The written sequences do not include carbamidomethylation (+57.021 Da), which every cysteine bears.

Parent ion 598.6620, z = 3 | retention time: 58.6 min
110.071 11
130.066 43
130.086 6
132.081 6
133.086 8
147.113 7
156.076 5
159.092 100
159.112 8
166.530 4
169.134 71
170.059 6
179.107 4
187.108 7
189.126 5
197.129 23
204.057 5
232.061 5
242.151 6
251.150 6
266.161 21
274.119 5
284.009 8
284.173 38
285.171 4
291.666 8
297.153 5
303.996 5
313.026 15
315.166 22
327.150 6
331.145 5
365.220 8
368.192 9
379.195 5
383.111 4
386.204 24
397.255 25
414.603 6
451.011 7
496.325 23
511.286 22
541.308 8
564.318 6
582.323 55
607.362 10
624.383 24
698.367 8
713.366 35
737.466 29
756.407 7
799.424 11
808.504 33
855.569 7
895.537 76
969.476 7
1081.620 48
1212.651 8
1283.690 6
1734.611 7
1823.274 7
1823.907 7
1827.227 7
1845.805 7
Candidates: {"PVSVQAMWSALQVLHK": "almost certain"}
PTMs: none
Chemical formula: C82H132N22O21S
Precursor mass error: -0.9 ppm
Explained intensity: 78%
Protein match: Protein phosphatase Slingshot homolog 1 (SSH1, Q8WYL5)
Position in protein: 172-187
Neutral mass: 1792.964 Da
Order taken from the database: P1-V2, S3-Q5
Ions assigned: 159.092 = imm. W, 895.537 = y8, 169.134 = a2, 582.323 = b6, 1081.620 = y9, 284.173 = y2, 713.366 = b7, 808.504 = y7, 737.466 = y6, 397.255 = y3, 624.383 = y5, 386.204 = internal-SVQA, 496.325 = y4, 197.129 = b2, 315.166 = internal-SVQ, 511.286 = b5, 266.161 = y2-18, 799.424 = y14^2, 110.071 = imm. H, 607.362 = y5-17, 159.112 = internal-VS-28, 541.308 = y9^2, 365.220 = b4-18, 1212.651 = y10, 147.113 = y1, 187.108 = internal-VS, 1283.690 = y11, 242.151 = internal-LQ, 564.318 = b6-18, 251.150 = internal-LH, 130.086 = y1-17, 331.145 = internal-QAM, 274.119 = internal-WS, 297.153 = internal-SVQ-18

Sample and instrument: The sample comes from Homo sapiens. Protease: trypsin. Dissociation method: HCD.